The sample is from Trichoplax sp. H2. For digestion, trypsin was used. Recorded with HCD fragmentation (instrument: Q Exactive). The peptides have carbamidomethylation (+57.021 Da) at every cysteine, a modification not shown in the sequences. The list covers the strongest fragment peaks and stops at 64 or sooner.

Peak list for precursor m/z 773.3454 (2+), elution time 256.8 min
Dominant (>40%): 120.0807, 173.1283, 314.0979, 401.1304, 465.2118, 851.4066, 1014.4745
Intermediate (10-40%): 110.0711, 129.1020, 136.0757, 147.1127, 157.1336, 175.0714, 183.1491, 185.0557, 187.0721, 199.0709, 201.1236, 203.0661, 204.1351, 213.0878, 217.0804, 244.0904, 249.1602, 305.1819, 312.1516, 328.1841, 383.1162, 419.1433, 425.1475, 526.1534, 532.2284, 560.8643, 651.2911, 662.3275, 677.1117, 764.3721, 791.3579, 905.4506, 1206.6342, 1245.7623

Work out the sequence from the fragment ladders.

From precursor m/z 773.3454 and charge 2+, the neutral mass comes to 1544.676 Da.

In the y series, reading runs from the C-terminus and begins at water plus a proton (19.018):
y1 147.1127: +128.0949 = K
y2 204.1351: +57.0224 = G
y3 305.1819: +101.0468 = T
y4 465.2118: +160.0299 = C(+57.02)
y5 651.2911: +186.0793 = W
y6 764.3721: +113.0810 = L/I
y7 851.4066: +87.0345 = S
y8 1014.4745: +163.0679 = Y
Difference between MH+ and the last y ion: 531.21 = an unread stretch

b series, reading in from the N-terminus, initial value a proton (1.007):
b2 203.0661: +202.0588 = a gap that fits A + M, or D + S (order open)
b4 419.1433: +216.0772 = a gap that fits D + T, or E + S (order open)
b5 532.2284: +113.0851 = L/I

What the steps support is [gap 202.0588][gap 216.0772]LYSLWCTGK; they leave the rest open. I and L are not distinguished.

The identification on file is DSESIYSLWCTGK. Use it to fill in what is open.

Gap 202.0588 -> DS (202.059)
Gap 216.0772 -> ES (216.075)
Peptide mass: 1544.682 Da (calculated).

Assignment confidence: secure, 99%
Matched peaks: {"147.1127": "y1", "204.1351": "y2", "305.1819": "y3", "465.2118": "y4", "651.2911": "y5", "764.3721": "y6", "851.4066": "y7", "1014.4745": "y8", "203.0661": "b2", "419.1433": "b4", "532.2284": "b5", "129.1020": "y1-H2O", "185.0557": "b2-H2O", "314.0979": "b3-H2O", "401.1304": "b4-H2O", "175.0714": "a2", "173.1283": "internal SI-CO", "199.0709": "internal SE-H2O", "201.1236": "internal SI", "217.0804": "internal SE", "136.0757": "imm(Y)"}